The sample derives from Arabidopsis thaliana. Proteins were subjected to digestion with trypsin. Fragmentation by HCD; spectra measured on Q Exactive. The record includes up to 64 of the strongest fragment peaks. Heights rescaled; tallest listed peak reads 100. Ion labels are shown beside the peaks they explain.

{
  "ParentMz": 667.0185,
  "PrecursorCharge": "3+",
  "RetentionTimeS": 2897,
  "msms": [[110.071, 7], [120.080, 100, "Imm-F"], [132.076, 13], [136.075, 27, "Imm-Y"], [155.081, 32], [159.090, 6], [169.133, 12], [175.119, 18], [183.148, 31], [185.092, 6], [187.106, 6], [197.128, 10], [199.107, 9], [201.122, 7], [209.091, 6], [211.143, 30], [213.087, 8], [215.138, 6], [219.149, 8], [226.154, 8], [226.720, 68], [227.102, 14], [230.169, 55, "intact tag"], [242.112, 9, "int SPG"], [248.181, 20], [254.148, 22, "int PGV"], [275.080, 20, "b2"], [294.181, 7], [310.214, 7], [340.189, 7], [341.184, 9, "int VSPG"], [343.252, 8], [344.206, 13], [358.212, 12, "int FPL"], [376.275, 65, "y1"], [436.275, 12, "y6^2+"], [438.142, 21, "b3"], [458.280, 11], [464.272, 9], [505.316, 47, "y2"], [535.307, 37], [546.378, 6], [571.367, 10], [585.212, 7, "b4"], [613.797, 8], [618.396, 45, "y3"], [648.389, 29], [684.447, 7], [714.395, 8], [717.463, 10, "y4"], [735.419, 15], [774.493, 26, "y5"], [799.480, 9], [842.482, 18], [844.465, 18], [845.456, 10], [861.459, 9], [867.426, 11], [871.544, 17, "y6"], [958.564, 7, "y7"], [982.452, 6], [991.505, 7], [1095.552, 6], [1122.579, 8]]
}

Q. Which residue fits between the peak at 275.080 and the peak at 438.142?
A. The match is tyrosine (Y): gap 163.062, residue mass 163.063.

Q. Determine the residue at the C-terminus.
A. Lysine, K.

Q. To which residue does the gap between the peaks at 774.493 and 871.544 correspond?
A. The peaks are 97.051 apart, matching proline (P) with residue mass 97.053.

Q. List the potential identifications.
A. NC(+57.02)YFPLFVSPGVLEK(+229.16) [99%]

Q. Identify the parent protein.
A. Proline--tRNA ligase, cytoplasmic (At3g62120, Q9M1R2), residues 108 to 122 (shared; other genes: 3).

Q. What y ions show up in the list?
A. y1, y2, y3, y4, y5, y6 and y7.